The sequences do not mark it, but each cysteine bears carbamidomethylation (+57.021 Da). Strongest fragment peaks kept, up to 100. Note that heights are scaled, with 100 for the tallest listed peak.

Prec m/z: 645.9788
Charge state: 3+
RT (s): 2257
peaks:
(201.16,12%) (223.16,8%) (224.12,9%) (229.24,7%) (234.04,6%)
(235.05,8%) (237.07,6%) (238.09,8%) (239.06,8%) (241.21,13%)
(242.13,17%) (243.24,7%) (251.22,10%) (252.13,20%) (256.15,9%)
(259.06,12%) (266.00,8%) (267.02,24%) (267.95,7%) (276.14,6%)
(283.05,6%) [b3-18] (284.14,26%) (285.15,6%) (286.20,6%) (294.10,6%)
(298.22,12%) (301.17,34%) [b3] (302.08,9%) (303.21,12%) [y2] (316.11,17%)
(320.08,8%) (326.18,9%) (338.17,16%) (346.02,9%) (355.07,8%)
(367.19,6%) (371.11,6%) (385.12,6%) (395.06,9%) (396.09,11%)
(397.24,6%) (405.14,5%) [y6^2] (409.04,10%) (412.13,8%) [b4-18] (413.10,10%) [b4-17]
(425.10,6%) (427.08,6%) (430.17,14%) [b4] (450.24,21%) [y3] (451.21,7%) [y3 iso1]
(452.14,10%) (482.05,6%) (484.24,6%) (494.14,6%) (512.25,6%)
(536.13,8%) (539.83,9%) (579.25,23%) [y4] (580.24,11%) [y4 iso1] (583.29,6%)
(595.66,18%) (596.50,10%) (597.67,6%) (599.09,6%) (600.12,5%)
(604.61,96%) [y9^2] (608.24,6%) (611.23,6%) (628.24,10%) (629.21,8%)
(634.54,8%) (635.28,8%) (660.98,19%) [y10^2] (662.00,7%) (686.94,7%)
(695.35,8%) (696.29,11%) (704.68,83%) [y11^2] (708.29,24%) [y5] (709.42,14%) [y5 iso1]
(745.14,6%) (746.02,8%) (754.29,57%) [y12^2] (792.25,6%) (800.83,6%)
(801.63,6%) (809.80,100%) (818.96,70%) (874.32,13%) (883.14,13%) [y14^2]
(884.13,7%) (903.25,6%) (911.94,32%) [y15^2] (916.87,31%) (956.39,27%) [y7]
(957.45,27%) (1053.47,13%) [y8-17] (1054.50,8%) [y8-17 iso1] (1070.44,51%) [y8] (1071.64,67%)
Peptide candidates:
1. NGEEVSLHNFTEEFKR, probability 99%
Molecular formula: C84H126N24O29
Theoretical neutral mass: 1934.9123 Da
Bond coverage: 14 of 15
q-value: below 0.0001
Protein's organism: Bacillus subtilis
Residues whose order the peaks leave open: K15-R16

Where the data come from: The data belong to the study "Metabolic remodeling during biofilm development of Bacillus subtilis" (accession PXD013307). Organism of origin: Bacillus subtilis subsp. subtilis NCIB 3610 = ATCC 6051 = DSM 10. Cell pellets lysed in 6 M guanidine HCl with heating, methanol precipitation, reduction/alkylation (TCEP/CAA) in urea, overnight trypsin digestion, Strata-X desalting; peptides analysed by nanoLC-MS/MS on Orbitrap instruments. Recorded for this sample: strain: NCIB 3610; material: pellicle biofilm cells; time: 32 h. Proteolysis was carried out with trypsin. Fragmentation = HCD. Fragment masses are of low resolution, good to about 0.5 m/z.